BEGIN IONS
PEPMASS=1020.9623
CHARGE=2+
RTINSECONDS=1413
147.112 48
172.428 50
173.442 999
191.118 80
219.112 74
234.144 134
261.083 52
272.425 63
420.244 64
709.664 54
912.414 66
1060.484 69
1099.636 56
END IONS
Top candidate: AFYNLNEEHEESGTSVSK - very likely, 90%
Modified residues: none
Chemical formula: C87H129N23O34
Monoisotopic mass: 2039.9072 Da
Mass error: +1.4 ppm
Share of listed intensity explained: 26%
Bond coverage: 5 of 17
Protein match: Protein RecA (recA, Q18BJ4)
Residues: 326-343
Measured neutral mass: 2039.910 Da
Assigned peaks:
- 234.144: y2
- 191.118: a2
- 219.112: b2
- 1060.484: y10
- 420.244: y4
- 147.112: y1

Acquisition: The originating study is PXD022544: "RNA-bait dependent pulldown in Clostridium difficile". Taxonomy: Clostridioides difficile 630. Recorded for this sample: strain: 630; material: cell lysate; extract: RNA-bait pull-down eluate (streptavidin beads). Proteins were subjected to digestion with trypsin. Recorded with HCD fragmentation (instrument: Orbitrap Fusion).